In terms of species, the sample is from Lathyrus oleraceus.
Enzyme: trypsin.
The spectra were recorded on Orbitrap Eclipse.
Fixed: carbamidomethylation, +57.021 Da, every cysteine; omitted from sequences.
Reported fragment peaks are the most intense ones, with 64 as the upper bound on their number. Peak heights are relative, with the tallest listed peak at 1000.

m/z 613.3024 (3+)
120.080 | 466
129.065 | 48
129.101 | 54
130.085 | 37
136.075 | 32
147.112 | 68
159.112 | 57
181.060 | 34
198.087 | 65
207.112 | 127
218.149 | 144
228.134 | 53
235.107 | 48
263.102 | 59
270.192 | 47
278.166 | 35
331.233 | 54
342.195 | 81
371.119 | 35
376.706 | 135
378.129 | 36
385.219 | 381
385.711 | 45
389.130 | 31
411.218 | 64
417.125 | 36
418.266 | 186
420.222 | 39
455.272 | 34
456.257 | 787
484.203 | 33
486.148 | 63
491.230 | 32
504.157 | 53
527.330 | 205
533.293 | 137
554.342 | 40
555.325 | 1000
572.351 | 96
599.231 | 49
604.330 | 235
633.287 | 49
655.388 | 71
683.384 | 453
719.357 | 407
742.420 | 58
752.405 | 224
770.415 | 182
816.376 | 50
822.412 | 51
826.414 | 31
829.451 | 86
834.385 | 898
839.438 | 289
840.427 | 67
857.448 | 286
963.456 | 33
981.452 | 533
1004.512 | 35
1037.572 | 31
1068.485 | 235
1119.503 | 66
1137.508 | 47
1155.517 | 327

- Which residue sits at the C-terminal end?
  K (lysine).

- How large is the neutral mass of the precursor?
  The calculation (m/z − 1.00728) × 3 returns 1836.885 Da.

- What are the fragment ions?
  y(1) +K 147.112, y(2) +A 218.149, y(3) +I 331.233, y(4) +S 418.266, y(5) +D 533.293, y(6) +A 604.330, y(7) +D 719.357, y(8) +D 834.385, y(9) +F 981.452, y(9)++ 491.230, y(10) +S 1068.485, y(11) +S 1155.517, b(2) +RL 270.192, b(3) +N[Deamidated] 385.219, b(4) +A 456.257, b(5) +V 555.325, b(5)++ 278.166, b(6) +Q 683.384, b(6)++ 342.195, b(7) +S 770.415, b(7)++ 385.711, b(8) +S 857.448, b(9) +F 1004.512, y(1)-H2O 129.101, y(1)-NH3 130.085, y(8)-H2O 816.376, y(11)-H2O 1137.508, y(12)-H2O++ 633.287, b(7)-H2O 752.405, b(7)-H2O++ 376.706, b(8)-H2O 839.438, b(8)-NH3 840.427, b(8)-H2O++ 420.222, a(5) 527.330, a(6) 655.388, a(7) 742.420, a(8) 829.451, SF-CO internal 207.112, VQ internal 228.134, SF internal 235.107, FD internal 263.102, FDD internal 378.129, DADS internal 389.130, DDAD internal 417.125, Imm-F 120.080

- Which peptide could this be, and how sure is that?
  RLN[Deamidated]AVQSSFDDADSIAK - 0.99